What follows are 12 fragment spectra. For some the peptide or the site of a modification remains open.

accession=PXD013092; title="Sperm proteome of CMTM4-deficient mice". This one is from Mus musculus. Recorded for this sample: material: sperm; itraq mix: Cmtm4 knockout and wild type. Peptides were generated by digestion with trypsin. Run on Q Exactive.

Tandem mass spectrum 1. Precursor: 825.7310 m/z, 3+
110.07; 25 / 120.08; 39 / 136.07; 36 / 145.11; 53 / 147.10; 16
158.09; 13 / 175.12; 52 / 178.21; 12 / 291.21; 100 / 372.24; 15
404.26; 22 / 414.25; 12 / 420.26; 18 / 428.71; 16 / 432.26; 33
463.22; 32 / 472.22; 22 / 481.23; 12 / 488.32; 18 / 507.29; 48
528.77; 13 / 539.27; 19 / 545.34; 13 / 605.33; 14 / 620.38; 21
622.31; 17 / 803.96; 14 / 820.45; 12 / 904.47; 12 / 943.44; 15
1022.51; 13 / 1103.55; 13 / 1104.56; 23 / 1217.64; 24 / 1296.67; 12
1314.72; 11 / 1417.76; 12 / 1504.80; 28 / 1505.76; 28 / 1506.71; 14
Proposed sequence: unassigned
Observed mass: 2474.171 Da

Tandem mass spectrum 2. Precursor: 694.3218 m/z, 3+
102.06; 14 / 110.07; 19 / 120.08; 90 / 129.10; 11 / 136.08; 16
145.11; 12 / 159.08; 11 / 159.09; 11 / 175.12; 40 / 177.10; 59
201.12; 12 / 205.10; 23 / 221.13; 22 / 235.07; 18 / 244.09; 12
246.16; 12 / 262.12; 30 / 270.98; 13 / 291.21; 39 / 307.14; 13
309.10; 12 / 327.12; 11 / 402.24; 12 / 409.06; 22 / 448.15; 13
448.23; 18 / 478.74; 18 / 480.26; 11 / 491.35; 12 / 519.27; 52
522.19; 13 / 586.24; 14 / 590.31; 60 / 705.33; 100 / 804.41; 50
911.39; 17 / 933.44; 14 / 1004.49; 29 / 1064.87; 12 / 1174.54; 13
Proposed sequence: not identified
Observed mass: 2079.944 Da

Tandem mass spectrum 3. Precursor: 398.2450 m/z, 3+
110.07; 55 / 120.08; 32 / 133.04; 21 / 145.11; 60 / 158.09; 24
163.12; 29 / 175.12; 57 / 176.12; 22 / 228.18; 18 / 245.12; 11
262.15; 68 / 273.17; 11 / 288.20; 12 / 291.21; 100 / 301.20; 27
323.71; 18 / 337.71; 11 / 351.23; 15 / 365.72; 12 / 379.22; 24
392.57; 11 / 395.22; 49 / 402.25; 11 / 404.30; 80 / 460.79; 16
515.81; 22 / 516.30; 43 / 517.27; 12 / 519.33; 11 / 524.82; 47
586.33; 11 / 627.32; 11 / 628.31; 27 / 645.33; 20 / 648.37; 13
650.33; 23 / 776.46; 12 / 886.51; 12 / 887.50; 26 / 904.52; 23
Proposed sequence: none found
Observed mass: 1191.713 Da

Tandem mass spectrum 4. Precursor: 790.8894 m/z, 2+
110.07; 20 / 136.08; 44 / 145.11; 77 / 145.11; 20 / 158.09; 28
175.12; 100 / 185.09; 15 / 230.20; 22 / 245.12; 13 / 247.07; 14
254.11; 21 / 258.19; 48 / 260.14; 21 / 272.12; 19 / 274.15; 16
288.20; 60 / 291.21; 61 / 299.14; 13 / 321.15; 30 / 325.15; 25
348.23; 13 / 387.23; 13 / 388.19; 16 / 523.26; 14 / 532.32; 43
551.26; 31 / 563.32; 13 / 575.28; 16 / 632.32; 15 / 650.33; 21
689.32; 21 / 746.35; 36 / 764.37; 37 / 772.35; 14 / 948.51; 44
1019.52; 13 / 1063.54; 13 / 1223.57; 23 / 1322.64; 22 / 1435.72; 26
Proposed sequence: unknown
Observed mass: 1579.764 Da

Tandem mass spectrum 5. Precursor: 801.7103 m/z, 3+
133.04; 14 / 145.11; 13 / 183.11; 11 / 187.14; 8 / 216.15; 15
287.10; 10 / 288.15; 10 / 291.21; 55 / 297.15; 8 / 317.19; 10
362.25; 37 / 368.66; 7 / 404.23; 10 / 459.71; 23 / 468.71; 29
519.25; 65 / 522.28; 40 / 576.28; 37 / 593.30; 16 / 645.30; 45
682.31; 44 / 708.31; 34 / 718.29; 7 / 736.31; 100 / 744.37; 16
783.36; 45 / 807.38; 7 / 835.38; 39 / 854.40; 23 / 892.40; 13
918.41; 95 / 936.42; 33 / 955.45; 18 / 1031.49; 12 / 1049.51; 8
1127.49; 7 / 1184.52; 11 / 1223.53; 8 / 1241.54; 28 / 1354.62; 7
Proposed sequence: no reliable match
Observed mass: 2402.109 Da

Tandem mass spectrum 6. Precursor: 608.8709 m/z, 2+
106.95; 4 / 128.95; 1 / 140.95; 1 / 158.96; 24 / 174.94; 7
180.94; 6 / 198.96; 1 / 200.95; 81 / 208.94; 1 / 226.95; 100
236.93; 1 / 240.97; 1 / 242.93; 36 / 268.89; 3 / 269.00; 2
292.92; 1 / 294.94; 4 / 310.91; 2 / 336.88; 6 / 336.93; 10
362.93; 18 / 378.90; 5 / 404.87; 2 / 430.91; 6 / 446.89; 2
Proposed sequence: unknown
Observed mass: 1215.727 Da

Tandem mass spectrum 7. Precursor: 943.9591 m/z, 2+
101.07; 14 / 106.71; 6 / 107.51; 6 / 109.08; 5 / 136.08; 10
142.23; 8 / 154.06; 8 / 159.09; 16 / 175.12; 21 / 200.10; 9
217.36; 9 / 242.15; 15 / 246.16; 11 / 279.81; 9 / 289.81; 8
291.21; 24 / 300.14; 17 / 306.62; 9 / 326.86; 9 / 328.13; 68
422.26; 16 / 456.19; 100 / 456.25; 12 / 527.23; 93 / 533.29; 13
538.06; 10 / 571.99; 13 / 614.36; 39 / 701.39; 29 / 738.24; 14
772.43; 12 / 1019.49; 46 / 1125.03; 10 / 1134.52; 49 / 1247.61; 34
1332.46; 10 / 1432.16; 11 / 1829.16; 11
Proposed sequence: not identified
Observed mass: 1885.904 Da

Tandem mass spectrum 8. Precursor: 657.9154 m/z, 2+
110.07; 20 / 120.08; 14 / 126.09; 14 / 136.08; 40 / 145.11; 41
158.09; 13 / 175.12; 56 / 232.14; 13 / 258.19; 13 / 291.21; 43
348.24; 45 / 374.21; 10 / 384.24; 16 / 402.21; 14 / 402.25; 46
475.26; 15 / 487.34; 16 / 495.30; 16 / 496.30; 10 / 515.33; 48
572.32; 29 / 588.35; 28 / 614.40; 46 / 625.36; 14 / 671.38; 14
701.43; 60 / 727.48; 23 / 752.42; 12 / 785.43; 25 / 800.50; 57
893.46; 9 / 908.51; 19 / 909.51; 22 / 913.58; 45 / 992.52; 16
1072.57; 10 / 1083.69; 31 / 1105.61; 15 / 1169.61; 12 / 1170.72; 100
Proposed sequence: not identified
Observed mass: 1313.816 Da

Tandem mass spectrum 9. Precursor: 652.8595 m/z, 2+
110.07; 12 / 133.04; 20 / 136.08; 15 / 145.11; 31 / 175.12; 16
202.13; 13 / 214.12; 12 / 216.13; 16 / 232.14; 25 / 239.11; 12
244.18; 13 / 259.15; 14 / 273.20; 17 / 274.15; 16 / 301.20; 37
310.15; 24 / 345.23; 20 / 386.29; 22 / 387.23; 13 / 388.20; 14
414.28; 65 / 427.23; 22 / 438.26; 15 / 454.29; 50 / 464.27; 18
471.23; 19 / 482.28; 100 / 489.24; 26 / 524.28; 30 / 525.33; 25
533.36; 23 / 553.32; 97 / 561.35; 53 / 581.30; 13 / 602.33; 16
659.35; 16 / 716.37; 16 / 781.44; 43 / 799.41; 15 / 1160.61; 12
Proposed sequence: [iTRAQ4plex]-LSGLADQMVAR
Assignment confidence: 30%
Observed mass: 1303.704 Da
Assigned peaks: 145.11 -> cleaved tag, 175.12 -> y1, 345.23 -> b2

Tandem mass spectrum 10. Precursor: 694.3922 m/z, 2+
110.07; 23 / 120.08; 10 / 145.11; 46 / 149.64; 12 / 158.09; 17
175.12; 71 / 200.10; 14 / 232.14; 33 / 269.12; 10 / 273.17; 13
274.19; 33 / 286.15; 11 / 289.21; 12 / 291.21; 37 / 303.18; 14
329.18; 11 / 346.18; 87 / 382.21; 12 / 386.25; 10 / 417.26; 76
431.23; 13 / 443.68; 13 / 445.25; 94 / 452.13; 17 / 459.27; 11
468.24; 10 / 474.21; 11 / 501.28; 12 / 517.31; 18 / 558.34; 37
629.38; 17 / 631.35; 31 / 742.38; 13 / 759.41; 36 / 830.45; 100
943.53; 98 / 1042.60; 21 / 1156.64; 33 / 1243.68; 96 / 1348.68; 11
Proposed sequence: [iTRAQ4plex]-TAQVQTALAQGR
Assignment confidence: 40%
Close rivals: [iTRAQ4plex]-QLDSIIGERGR 20%; [iTRAQ4plex]-TAVQQTALAQGR 10%
Observed mass: 1386.770 Da
Assigned peaks, assuming the first: 145.11 -> cleaved tag, 158.09 -> y1-NH3, 175.12 -> y1, 232.14 -> y2, 329.18 -> internal VQT, 417.26 -> a3, 431.23 -> y4, 445.25 -> b3, 943.53 -> y9, 1156.64 -> b10

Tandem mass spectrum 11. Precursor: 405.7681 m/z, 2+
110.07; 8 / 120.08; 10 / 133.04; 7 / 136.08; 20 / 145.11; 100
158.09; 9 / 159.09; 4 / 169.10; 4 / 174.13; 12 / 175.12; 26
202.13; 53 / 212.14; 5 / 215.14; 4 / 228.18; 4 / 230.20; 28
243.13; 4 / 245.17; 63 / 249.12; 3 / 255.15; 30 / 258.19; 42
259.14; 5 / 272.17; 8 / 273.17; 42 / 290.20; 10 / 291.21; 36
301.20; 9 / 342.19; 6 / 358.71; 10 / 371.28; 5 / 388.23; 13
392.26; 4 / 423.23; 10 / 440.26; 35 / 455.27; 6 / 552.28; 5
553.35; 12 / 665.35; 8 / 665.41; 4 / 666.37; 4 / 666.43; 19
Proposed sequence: unidentified
Observed mass: 809.522 Da

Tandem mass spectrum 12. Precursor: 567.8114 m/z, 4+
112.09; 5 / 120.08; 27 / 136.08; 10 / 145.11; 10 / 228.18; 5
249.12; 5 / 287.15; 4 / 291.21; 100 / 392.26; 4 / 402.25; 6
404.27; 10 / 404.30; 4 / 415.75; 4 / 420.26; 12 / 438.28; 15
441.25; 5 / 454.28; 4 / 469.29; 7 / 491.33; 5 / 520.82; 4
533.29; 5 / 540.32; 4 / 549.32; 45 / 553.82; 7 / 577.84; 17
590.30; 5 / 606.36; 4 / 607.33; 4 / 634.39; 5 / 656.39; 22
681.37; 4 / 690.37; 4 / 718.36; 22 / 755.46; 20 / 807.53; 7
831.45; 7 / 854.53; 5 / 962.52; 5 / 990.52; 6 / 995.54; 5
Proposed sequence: unknown
Observed mass: 2267.216 Da